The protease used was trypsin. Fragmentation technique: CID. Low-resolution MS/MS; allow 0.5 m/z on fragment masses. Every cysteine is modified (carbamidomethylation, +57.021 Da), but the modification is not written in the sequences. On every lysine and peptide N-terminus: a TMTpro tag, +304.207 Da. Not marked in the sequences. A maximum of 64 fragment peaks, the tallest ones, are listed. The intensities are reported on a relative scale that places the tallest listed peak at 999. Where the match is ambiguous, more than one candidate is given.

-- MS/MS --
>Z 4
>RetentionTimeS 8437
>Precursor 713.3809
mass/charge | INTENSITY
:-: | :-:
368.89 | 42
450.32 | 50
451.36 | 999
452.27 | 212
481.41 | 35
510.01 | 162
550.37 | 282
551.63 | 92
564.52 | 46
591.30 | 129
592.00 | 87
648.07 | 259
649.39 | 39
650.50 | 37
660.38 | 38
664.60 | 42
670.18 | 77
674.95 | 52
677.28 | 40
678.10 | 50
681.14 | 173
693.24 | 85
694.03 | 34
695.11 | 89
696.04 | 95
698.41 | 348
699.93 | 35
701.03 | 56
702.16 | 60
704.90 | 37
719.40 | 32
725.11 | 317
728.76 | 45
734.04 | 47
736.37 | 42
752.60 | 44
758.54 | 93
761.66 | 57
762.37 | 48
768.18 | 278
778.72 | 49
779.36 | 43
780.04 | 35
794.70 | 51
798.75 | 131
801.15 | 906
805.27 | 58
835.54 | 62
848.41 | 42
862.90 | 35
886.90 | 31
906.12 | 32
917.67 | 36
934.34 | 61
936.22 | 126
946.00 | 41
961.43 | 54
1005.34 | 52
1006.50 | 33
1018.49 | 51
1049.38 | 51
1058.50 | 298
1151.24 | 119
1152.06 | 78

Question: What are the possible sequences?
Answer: ETAIELGYLTAEQFDEWVK (almost certain)

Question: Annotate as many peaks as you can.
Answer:
  451.36 y1
  698.41 b10++
  725.11 b11-H2O++
  550.37 y2
  648.07 b9++
  452.27 y1 iso1
  510.01 b7++
  798.75 b12++
  591.30 b8++
  936.22 b14++
  1151.24 b17++
  693.24 y8++
  835.54 y11++
  961.43 b6
  1018.49 b7
  736.37 y3

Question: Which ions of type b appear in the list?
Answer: b6, b7, b8, b9, b10, b12, b14 and b17.

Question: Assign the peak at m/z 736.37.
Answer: The identity of the m/z 736.37 peak is y3: the last 3 residues (WVK), charge 1+.

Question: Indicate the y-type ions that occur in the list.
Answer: y1, y2, y3, y8 and y11.